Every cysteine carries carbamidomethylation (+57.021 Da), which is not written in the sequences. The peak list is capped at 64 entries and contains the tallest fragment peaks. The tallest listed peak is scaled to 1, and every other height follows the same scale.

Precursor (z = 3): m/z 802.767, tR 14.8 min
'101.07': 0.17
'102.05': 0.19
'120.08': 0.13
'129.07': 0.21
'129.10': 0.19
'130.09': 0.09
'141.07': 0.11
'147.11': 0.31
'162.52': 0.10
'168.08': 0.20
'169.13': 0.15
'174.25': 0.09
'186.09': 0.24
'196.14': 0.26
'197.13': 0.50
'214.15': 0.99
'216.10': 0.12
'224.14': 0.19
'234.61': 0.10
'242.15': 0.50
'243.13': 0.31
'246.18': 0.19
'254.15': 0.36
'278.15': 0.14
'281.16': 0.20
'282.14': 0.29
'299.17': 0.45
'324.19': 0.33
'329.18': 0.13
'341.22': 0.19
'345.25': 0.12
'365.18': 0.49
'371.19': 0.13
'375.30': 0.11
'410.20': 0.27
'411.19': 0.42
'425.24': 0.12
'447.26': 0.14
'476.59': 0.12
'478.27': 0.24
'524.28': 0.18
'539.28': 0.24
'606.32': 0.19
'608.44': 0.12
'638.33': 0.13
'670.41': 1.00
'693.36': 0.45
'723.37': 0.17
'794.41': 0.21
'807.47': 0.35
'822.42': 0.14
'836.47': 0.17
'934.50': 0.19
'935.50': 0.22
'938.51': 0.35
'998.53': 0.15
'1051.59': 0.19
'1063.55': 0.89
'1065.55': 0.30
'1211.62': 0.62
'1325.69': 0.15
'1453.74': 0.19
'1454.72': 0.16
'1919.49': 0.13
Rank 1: QIVAGGSAGLVEICLMHPLDVVK
Reliability: 0.99
Runners-up: n/a
Chemical formula: C106H180N28O31S2
Fragment annotation: 147.11 [y1]; 246.18 [y2]; 345.25 [y3]; 670.41 [y6]; 807.47 [y7]; 938.51 [y8]; 1051.59 [y9]; 1211.62 [y10]; 606.32 [y10++]; 1453.74 [y12]; 242.15 [b2]; 341.22 [b3]; 129.10 [y1-H2O]; 130.09 [y1-NH3]; 224.14 [b2-H2O]; 324.19 [b3-NH3]; 723.37 [b9-H2O]; 836.47 [b10-H2O]; 1065.55 [b12-NH3]; 101.07 [a1]; 214.15 [a2]; 129.07 [internal AG]; 186.09 [internal AGG]; 216.10 [internal GSA]; 243.13 [internal EI]; 329.18 [internal SAGL]; 425.24 [internal PLDV]; 102.05 [imm(E)]

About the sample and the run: The proteins were cleaved with trypsin. Instrument | Orbitrap Fusion Lumos.